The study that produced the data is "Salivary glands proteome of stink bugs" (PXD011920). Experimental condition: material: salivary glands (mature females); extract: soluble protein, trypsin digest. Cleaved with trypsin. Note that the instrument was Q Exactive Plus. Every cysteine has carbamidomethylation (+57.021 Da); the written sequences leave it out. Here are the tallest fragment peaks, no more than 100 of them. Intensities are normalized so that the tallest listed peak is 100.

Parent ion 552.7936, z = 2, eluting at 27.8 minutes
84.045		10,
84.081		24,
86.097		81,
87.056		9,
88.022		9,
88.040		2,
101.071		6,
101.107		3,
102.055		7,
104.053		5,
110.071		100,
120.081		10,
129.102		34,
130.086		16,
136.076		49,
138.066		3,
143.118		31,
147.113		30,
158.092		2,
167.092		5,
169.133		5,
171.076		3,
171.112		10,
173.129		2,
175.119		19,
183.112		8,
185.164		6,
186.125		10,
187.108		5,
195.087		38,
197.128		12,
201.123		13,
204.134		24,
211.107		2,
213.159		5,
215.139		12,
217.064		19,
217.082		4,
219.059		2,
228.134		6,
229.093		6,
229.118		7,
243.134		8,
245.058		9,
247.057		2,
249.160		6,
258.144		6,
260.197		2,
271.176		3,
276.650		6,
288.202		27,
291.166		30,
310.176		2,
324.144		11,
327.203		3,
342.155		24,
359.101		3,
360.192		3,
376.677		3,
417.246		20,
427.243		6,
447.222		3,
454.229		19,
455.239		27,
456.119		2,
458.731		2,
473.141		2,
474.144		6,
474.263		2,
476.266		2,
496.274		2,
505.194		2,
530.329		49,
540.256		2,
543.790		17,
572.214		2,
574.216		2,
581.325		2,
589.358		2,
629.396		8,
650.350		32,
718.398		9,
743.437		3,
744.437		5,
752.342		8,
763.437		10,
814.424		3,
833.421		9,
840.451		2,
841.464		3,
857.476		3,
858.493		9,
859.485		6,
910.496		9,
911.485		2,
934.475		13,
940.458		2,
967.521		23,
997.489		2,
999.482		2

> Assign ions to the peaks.
y1 at 147.11 | y2 at 204.13 | y3 at 291.17 | y4 at 454.23 | y6 at 650.35 | y7 at 763.44 | y8 at 910.50 | y9 at 967.52 | b2 at 195.09 | b3 at 342.16 | b4 at 455.24 | b5++ at 276.65 | b7 at 814.42 | y1-H2O at 129.10 | y1-NH3 at 130.09 | y2-H2O at 186.13 | y2-NH3 at 187.11 | b3-H2O at 324.14 | b9-H2O at 940.46 | a2 at 167.09 | a4 at 427.24 | parent-H2O++ at 543.79 | int. PV-CO at 169.13 | int. PV at 197.13 | int. PVY at 360.19 | int. PVYS at 447.22 | immonium K-NH3 at 84.08 | immonium L/I at 86.10 | immonium K at 101.11 | immonium H at 110.07 | immonium F at 120.08 | immonium Y at 136.08

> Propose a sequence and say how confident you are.
HGFLPVYSGK
Certainty: high, 99%

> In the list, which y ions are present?
y1, y2, y3, y4, y6, y7, y8 and y9.

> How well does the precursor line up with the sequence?
The expected m/z is 552.7955, making the error -3.4 ppm.

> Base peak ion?
It is immonium H at m/z 110.071: the immonium ion of histidine.